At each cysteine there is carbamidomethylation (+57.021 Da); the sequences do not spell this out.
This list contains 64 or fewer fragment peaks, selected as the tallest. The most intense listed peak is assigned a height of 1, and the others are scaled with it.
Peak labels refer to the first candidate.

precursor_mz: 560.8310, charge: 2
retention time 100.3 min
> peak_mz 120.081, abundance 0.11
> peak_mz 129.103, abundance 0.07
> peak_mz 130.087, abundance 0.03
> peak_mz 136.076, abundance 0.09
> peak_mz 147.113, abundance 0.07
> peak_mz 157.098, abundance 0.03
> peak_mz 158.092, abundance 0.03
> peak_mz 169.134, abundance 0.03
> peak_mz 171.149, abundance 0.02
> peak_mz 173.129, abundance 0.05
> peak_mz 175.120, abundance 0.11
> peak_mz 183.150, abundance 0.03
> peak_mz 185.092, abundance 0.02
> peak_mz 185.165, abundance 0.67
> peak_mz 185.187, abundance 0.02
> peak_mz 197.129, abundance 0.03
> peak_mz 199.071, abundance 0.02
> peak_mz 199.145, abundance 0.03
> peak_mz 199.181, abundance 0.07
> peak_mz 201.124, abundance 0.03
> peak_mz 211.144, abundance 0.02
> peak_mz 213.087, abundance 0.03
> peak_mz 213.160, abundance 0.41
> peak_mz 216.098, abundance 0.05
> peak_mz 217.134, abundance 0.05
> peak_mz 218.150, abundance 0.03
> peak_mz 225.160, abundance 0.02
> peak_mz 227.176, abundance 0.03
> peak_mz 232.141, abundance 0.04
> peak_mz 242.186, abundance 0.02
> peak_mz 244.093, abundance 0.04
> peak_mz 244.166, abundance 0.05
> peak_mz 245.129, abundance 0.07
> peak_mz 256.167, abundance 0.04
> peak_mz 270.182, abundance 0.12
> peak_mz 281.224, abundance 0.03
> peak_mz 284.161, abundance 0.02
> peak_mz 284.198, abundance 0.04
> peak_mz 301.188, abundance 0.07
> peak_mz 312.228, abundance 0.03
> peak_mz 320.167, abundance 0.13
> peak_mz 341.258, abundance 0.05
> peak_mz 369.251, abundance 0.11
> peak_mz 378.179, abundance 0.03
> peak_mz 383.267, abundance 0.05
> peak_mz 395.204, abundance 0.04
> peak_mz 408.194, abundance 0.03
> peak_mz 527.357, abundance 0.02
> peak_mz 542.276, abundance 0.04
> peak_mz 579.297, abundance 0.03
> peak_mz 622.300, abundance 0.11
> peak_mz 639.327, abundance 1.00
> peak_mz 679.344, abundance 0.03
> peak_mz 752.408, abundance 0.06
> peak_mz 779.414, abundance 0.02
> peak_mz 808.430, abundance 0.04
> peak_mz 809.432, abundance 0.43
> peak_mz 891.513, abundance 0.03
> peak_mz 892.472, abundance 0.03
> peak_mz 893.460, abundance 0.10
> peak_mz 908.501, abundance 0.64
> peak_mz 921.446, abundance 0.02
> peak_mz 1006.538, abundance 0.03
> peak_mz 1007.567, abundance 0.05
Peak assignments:
175.120: y1
232.141: y2
395.204: y3
542.276: y4
639.327: y5
320.167: y5++
752.408: y6
809.432: y7
908.501: y8
1007.567: y9
213.160: b2
312.228: b3
369.251: b4
158.092: y1-NH3
378.179: y3-NH3
622.300: y5-NH3
185.165: a2
341.258: a4
129.103: VG-CO internal
157.098: VG internal
171.149: VV-CO internal
183.150: IP-CO internal
199.145: VV internal
211.144: IP internal
217.134: PF-CO internal
245.129: PF internal
256.167: VVG internal
270.182: VGI internal
408.194: PFY internal
120.081: imm F
136.076: imm Y
Match: LVVGIPFYGR
Probability correct: 99%
Modified residues: none; Molecular formula: C55H85N13O12; Error: +3.0 ppm; Matched intensity: 80%; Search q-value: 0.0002; Observed mass: 1119.647 Da; Order not shown by the fragments: none

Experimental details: Taxonomy: Bombyx mori. The sample: material: whole animal; time: pupa, day 3 post-pupation; stage: pupa. The proteins had been digested by trypsin. The instrument in this experiment was Orbitrap Exploris 480; ions were fragmented by HCD.